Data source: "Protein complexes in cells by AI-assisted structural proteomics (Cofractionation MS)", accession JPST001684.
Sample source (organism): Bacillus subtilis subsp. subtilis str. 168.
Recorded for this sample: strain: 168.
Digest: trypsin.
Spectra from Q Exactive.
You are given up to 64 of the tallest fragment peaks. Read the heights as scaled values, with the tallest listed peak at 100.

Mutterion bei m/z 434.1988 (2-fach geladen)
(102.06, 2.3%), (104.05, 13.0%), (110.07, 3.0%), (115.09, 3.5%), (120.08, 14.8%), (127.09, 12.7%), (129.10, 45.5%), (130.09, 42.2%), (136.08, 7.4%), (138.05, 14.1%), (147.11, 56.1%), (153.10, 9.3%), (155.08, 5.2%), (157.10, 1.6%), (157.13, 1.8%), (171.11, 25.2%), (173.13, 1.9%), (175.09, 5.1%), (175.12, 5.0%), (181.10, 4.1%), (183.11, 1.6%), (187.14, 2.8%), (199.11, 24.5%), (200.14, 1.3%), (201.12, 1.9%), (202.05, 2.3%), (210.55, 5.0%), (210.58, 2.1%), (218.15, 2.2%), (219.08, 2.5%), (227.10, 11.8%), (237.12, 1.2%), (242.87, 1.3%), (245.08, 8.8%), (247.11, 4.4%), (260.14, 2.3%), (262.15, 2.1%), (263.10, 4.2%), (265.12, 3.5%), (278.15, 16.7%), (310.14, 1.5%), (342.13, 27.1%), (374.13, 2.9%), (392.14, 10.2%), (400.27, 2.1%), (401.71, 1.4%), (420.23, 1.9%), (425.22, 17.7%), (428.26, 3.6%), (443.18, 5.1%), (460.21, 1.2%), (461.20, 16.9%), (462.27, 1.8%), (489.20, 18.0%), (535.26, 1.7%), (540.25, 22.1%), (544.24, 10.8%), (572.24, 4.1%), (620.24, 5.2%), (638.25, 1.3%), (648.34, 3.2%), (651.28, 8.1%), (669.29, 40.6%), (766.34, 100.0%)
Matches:
* TPEDFMK | very strong, 99%
Calculated mass: 866.3844 Da; Precursor mass error: -1.6 ppm; Bonds covered: 6 of 6; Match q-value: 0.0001; Source protein: Uncharacterized protein YccF (yccF, O34478); Residues whose order the peaks leave open: none
Peak annotations:
- imm. E, 102.06
- imm. M, 104.05
- imm. F, 120.08
- y1-H2O, 129.10
- y1-NH3, 130.09
- y1, 147.11
- a2, 171.11
- b2-H2O, 181.10
- b2, 199.11
- int PE, 227.10
- int ED, 245.08
- y2-H2O, 260.14
- int DF, 263.10
- y2, 278.15
- b3-H2O, 310.14
- int PED, 342.13
- int EDF-H2O, 374.13
- int EDF, 392.14
- y3, 425.22
- b4, 443.18
- int PEDF, 489.20
- y4, 540.25
- b5-H2O, 572.24
- int PEDFM, 620.24
- y5-H2O, 651.28
- y5, 669.29
- y6, 766.34